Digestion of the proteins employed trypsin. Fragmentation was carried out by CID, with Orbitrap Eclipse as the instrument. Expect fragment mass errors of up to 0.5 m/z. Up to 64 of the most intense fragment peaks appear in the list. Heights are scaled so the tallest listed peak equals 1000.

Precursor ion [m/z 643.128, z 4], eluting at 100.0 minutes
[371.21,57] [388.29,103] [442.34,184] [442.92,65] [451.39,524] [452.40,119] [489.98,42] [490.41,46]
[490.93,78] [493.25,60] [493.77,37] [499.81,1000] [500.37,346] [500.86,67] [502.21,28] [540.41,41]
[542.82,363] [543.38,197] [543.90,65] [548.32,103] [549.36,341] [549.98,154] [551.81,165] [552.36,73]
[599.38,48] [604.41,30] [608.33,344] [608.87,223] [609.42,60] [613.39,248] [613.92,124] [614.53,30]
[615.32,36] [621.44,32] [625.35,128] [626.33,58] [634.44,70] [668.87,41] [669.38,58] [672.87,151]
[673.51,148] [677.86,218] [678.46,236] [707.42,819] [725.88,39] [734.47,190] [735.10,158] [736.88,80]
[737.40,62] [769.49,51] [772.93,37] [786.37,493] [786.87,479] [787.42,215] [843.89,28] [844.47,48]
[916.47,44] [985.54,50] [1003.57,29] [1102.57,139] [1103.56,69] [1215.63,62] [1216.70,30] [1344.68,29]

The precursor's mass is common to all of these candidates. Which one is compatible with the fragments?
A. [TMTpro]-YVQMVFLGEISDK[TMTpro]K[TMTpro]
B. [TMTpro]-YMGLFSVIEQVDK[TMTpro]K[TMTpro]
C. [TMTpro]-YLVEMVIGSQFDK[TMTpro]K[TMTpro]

Answer: B, [TMTpro]-YMGLFSVIEQVDK[TMTpro]K[TMTpro]. Match counts for b and y ions: 8 for A, 16 for B and 4 for C.

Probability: 99%
Labelled peaks: 499.81 = y_3^2, 451.39 = y_1, 786.37 = b_11^2, 542.82 = b_7-H2O^2, 608.33 = b_8^2, 549.36 = y_4^2, 613.39 = y_5^2, 677.86 = y_6^2, 734.47 = y_7^2, 442.34 = y_2^2, 551.81 = b_7^2, 672.87 = b_9^2, 1102.57 = b_7, 452.40 = y_1 13C, 736.88 = b_10^2, 1103.56 = b_7 13C, 1215.63 = b_8, 769.49 = b_4, 985.54 = b_6-H2O, 916.47 = b_5, 1216.70 = b_8 13C, 1003.57 = b_6, 1344.68 = b_9, 843.89 = b_12^2